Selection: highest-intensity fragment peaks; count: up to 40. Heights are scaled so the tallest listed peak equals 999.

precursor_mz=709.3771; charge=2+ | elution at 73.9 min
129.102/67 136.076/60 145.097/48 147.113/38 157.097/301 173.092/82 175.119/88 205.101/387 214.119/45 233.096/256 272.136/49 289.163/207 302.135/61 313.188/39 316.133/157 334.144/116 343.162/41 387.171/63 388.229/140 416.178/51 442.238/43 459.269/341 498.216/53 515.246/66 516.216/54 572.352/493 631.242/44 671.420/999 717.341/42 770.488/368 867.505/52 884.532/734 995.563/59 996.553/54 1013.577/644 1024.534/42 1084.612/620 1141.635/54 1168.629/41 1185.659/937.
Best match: TMTAENVVIAVGGR (confidence 0.99)
Elemental formula: C59H104N18O20S | Theoretical neutral mass: 1416.7395 Da | Error: +0.1 ppm | Residues the ladder does not order: T1-M2
Fragment assignments:
internal VG-CO: 129.102
internal TA-CO: 145.097
internal VG: 157.097
internal TA: 173.092
y1: 175.119
a2: 205.101
internal NV: 214.119
b2: 233.096
y3-NH3: 272.136
y3: 289.163
internal TAE: 302.135
internal NVV: 313.188
b3-H2O: 316.133
b3: 334.144
internal ENV: 343.162
b4-H2O: 387.171
y4: 388.229
internal TAEN: 416.178
y5-NH3: 442.238
y5: 459.269
b5-H2O: 516.216
y6: 572.352
b6-NH3: 631.242
y7: 671.420
y8: 770.488
y9-NH3: 867.505
y9: 884.532
y10-H2O: 995.563
y10-NH3: 996.553
y10: 1013.577
y11: 1084.612
y12-NH3: 1168.629
y12: 1185.659

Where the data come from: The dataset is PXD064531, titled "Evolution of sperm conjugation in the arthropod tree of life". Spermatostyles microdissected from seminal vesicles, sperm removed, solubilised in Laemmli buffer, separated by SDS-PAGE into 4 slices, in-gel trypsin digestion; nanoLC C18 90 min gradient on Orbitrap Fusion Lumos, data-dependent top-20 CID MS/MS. Experimental condition: organism: Cuerna striata; material: spermatostyles (pooled from several males); extract: SDS-PAGE gel slice, in-gel tryptic digest; fraction: gel slice 3. The protease used was trypsin. Analysis was carried out on Orbitrap Fusion Lumos.